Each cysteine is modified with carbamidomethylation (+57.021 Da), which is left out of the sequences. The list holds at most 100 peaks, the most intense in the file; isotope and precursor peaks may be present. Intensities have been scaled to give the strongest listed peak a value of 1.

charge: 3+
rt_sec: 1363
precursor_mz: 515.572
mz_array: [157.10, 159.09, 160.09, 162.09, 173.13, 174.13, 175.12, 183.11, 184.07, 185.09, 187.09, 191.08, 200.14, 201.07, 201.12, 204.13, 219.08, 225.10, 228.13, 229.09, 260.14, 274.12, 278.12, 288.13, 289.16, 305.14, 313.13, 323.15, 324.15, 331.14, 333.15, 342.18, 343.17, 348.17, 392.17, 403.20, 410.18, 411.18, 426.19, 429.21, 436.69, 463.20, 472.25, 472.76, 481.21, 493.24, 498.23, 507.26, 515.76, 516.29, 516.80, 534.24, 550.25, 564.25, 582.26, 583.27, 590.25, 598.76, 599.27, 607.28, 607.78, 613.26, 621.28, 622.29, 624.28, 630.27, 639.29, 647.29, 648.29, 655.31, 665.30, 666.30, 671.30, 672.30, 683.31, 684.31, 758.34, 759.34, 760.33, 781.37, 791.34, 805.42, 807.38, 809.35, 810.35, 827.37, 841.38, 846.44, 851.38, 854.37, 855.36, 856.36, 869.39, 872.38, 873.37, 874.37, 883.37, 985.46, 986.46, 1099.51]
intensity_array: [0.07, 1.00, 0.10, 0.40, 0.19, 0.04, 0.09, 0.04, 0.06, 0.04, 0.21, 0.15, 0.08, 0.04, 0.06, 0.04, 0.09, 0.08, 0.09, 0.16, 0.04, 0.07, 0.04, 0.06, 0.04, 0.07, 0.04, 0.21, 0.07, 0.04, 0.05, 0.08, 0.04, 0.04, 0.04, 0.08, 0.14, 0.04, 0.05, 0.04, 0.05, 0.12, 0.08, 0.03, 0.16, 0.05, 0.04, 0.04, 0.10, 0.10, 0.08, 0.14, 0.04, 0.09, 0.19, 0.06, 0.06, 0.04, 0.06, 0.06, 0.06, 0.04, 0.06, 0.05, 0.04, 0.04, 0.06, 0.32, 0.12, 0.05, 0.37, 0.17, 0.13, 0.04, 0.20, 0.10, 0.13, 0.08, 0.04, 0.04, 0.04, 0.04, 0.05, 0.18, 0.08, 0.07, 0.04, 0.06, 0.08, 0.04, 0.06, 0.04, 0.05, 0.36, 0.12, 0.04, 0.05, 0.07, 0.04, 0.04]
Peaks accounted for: 175.12: y1 +R, 289.16: y2 +N, 403.20: y3 +N, 534.24: y4 +M, 671.30: y5 +H, 758.34: y6 +S, 872.38: y7 +N, 436.69: y7 2+, 985.46: y8 +I, 493.24: y8 2+, 1099.51: y9 +N, 550.25: y9 2+, 607.28: y10 2+ +N, 219.08: b2 +MS, 854.37: y7-H2O, 855.36: y7-NH3, 598.76: y10-NH3 2+, 655.31: y11-NH3 2+, 201.07: b2-H2O, 191.08: a2, 342.18: LNN internal, 429.21: SLNN internal, 599.27: y10-NH3 2+ M+1, 607.78: y10 2+ M+1, 672.30: y5 M+1, 759.34: y6 M+1, 873.37: y7 M+1, 874.37: y7 M+2, 986.46: y8 M+1
Candidate: MSLNNINSHMNNR (confident, 99%)
Modifications: none
Elemental formula: C60H101N23O21S2
Matched intensity: 24%
Backbone bonds with an ion: 11 of 12
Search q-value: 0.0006

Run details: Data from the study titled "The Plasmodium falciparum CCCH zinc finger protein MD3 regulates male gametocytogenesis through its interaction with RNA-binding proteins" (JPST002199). Experimental condition: organism: Plasmodium falciparum. Digested with trypsin. Fragmentation was done with HCD.